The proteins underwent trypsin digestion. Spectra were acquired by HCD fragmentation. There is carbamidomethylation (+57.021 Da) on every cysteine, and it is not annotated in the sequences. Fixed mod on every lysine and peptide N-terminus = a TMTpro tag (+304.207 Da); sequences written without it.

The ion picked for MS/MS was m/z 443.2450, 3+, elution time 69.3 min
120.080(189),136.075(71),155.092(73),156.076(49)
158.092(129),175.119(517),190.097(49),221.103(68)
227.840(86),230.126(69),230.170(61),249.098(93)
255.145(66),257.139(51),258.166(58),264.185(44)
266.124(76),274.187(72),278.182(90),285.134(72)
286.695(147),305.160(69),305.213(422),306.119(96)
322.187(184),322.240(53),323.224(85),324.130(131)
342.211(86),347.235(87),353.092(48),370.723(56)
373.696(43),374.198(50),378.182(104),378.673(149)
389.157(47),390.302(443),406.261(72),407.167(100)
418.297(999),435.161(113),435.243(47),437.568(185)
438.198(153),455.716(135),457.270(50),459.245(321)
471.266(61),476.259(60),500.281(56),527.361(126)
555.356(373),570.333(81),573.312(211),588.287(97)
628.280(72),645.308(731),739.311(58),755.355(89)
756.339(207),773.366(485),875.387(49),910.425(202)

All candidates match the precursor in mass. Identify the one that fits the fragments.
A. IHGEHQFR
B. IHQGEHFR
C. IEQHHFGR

Best fit: B
b and y ions with a match: 8 for A, 15 for B and 4 for C.

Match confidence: confident
Identified fragments:
- 120.080: F immonium
- 158.092: y1-NH3
- 175.119: y1
- 230.126: y3^2
- 257.139: internal HF-CO
- 266.124: internal HQ
- 278.182: b2^2
- 285.134: internal HF
- 305.160: y2-NH3
- 305.213: intact tag
- 306.119: internal GEH-H2O
- 322.187: y2
- 324.130: internal GEH
- 342.211: b3^2
- 370.723: b4^2
- 378.182: y6-H2O^2
- 378.673: y6-NH3^2
- 390.302: a1
- 418.297: b1
- 435.243: b5^2
- 437.568: parent-NH3^3
- 455.716: y7^2
- 459.245: y3
- 527.361: a2
- 555.356: b2
- 588.287: y4
- 628.280: y5-NH3
- 645.308: y5
- 755.355: y6-H2O
- 756.339: y6-NH3
- 773.366: y6
- 910.425: y7